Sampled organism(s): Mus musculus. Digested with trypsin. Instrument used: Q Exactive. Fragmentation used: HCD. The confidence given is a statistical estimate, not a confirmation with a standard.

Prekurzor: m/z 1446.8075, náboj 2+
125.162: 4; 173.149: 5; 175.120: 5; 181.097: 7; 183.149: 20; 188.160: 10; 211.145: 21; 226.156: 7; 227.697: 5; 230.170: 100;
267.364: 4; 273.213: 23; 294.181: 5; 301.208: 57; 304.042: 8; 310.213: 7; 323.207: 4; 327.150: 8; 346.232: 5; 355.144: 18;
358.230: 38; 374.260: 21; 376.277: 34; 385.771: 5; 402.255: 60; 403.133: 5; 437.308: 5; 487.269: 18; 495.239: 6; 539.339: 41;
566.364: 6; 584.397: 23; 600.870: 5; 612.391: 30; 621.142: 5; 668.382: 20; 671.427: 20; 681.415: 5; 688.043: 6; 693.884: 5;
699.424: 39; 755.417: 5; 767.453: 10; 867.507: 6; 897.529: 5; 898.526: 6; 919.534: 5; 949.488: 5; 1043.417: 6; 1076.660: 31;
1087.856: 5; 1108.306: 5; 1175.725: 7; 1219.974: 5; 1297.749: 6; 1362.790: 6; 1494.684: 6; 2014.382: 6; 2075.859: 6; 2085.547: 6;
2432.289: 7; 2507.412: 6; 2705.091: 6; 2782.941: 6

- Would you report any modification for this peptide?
  Yes, modified as follows: a TMT 6/10/11-plex tag on the N-terminus, oxidation on M12 and a TMT 6/10/11-plex tag on K23.

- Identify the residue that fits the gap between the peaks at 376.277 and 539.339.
  The match is tyrosine (Y): gap 163.062, residue mass 163.063.

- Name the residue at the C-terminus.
  Lysine, symbol K.

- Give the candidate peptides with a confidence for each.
  [+229.1629]-ATPLSPTVTLSM[+15.9949]SADVPLVVEYK[+229.1629]
Chance of being right: 99%

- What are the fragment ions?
  * 376.28 = y1
* 539.34 = y2
* 668.38 = y3
* 767.45 = y4
* 1076.66 = y7
* 1175.73 = y8
* 301.21 = b1
* 402.26 = b2
* 612.39 = b4
* 699.42 = b5
* 897.53 = b7
* 1297.75 = b11
* 681.42 = b5-H2O
* 273.21 = a1
* 374.26 = a2
* 584.40 = a4
* 671.43 = a5
* 183.15 = internal PL-CO
* 211.15 = internal PL
* 310.21 = internal VPL
* 230.17 = tag ion

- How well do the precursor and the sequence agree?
  The calculated m/z is 1446.8058, so the error is +1.1 ppm.

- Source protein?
  Proliferating cell nuclear antigen (Pcna, P17918), residues 218 to 240.

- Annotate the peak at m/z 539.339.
  What appears at m/z 539.339 is y2, namely the last 2 residues (YK), charge 1+.

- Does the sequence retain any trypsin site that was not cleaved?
  Missed cleavages: none.